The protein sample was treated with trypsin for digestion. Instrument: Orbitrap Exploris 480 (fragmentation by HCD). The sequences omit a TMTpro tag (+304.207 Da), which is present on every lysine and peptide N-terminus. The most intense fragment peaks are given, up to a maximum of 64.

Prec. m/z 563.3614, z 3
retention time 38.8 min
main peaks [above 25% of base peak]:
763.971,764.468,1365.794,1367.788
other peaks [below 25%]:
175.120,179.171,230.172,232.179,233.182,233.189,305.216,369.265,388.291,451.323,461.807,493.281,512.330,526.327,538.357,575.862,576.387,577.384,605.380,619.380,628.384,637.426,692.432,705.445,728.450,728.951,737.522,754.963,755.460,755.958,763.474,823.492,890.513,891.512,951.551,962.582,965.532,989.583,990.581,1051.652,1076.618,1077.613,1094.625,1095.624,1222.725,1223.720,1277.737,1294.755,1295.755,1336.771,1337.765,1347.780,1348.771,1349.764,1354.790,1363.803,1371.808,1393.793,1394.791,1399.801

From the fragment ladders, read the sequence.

Precursor m/z 563.3614 at 3+ works out to 1687.062 Da neutral mass.

The y series is read from the C-terminus and starts from water plus a proton (19.018):
y1 451.323: +432.305 = K(+304.21)
y2 538.357: +87.034 = S
y3 637.426: +99.069 = V
y? 823.492: +186.066 = maybe W, or A + D, or E + G; order not shown
y? 951.551: +128.059 = Q
Going from the last y ion to the whole peptide (MH+): 736.52 = K(+304.21) with the terminal +304.21

b series, N-terminal residue first, counted from a proton (1.007):
b1 737.522: +736.515 = K(+304.21) with the terminal +304.21
b? 1051.652: +314.130 = maybe Q + W; order not shown
(MH+ - H2O) less the final b ion: 618.41 = residues not identified by this step

These steps get as far as KQ[gap 186.066]VSK, leaving the gaps open.

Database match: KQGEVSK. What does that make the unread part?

The gap of 186.066 is GE, calculated 186.064.
Calculated mass 1687.045 Da; observed 1687.062 Da.

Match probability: 99%
Peaks accounted for: 451.323: y1; 538.357: y2; 637.426: y3; 823.492: y5; 951.551: y6; 737.522: b1; 369.265: b1(2+); 461.807: b3(2+); 1051.652: b4; 526.327: b4(2+); 575.862: b5(2+); 619.380: b6(2+); 305.216: cleaved tag